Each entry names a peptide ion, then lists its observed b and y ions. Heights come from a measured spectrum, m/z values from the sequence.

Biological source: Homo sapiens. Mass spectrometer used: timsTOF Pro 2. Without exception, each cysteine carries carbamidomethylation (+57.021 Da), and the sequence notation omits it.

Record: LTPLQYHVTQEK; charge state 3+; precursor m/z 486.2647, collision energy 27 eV
215.139  1250 (b2)
276.155  1492 (y2)
371.198  2622 (y6(2+))
404.214  968 (y3)
452.730  2379 (y7(2+))
505.262  1693 (y4)
516.759  403 (y8(2+))
573.301  7661 (y9(2+))
604.330  1976 (y5)
621.828  10000 (y10(2+))
672.351  1733 (y11(2+))
716.398  1290 (b6)
741.389  2218 (y6)
904.452  847 (y7)
1032.511  1492 (y8)
1145.595  887 (y9)

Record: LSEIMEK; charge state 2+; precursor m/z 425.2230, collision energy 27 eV
276.155  3076 (y2)
330.166  4563 (b3)
407.196  3601 (y3)
443.250  420 (b4)
520.280  2937 (y4)
649.323  3740 (y5)
736.355  10000 (y6)

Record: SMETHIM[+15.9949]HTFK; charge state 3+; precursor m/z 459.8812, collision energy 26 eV
219.080  6763 (b2)
294.181  9014 (y2)
395.229  7324 (y3)
465.237  6899 (y7(2+))
492.207  10000 (b8(2+))
515.761  8169 (y8(2+))
532.288  1409 (y4)
580.282  7744 (y9(2+))
586.229  1691 (b5)
645.802  3804 (y10(2+))
679.323  6899 (y5)
792.407  5352 (y6)
846.348  6055 (b7)

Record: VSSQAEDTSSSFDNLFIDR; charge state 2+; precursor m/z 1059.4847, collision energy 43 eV
403.230  8682 (y3)
473.235  8682 (b5)
550.298  1887 (y4)
602.278  4341 (b6)
663.382  10000 (y5)
717.305  4529 (b7)
818.353  5093 (b8)
892.452  2075 (y7)
1039.521  9810 (y8)
1401.664  4341 (y12)

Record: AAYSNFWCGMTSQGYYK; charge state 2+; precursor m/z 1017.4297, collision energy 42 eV
306.145  10000 (b3)
310.176  6118 (y2)
393.177  1642 (b4)
473.239  9404 (y3)
507.220  1642 (b5)
530.261  8062 (y4)
654.288  4478 (b6)
658.320  4329 (y5)
745.352  10000 (y6)
846.399  6719 (y7)
1000.398  4924 (b8)
1034.461  3284 (y9)
1380.571  3433 (y11)

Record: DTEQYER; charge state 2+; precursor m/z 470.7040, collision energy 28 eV
217.082  6108 (b2)
304.162  7515 (y2)
346.124  3423 (b3)
467.225  6240 (y3)
474.183  2349 (b4)
595.283  7383 (y4)
637.246  2617 (b5)
724.326  10000 (y5)
825.374  739 (y6)

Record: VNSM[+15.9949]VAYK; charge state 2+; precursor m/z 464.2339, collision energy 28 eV
214.119  2800 (b2)
310.176  10000 (y2)
381.213  7866 (y3)
448.186  2400 (b4)
480.282  3401 (y4)
547.254  1466 (b5)
618.292  2600 (b6)
627.317  3201 (y5)
714.349  5000 (y6)
828.392  4133 (y7)